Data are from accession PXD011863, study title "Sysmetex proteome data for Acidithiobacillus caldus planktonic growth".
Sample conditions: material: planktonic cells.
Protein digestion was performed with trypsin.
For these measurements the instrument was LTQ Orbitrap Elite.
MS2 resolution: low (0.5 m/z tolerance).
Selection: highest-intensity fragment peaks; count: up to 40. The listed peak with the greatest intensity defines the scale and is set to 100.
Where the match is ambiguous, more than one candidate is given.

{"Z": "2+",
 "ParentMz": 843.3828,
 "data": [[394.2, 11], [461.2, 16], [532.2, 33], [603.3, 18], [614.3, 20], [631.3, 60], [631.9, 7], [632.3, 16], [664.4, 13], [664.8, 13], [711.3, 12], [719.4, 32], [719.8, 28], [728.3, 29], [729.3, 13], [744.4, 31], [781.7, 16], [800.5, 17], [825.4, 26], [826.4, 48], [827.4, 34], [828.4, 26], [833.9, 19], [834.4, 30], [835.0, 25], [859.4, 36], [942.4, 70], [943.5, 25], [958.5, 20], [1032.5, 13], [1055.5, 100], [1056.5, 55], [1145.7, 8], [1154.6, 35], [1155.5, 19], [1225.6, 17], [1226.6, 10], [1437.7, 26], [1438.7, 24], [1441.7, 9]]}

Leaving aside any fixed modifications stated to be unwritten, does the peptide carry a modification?
Yes, namely cyclisation to pyroglutamate on the N-terminus and carbamidomethylation on C13.

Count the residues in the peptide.
It contains 15 residues.

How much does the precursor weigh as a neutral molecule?
1684.751 Da, from (m/z − 1.00728) × 2.

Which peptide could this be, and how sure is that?
[Gln->pyro-Glu]-QHPDAVLDVNGYC[Carbamidomethyl]SK, 0.99

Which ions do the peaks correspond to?
| m/z | ion |
|---|---|
| 394.2 | y3 |
| 461.2 | b4 |
| 532.2 | b5 |
| 603.3 | a6 |
| 614.3 | y5 or b6-NH3 |
| 631.3 | b6 |
| 711.3 | y6-NH3 |
| 719.4 | y13²⁺ |
| 728.3 | y6 |
| 729.3 | y6 M+1 |
| 744.4 | b7 |
| 827.4 | y7 |
| 834.4 | precursor-H2O²⁺ |
| 859.4 | b8 |
| 942.4 | y8 |
| 943.5 | y8 M+1 |
| 958.5 | b9 |
| 1055.5 | y9 |
| 1056.5 | y9 M+1 |
| 1154.6 | y10 |
| 1155.5 | y10 M+1 |
| 1225.6 | y11 |
| 1226.6 | y11 M+1 |
| 1437.7 | y13 |
| 1438.7 | y13 M+1 |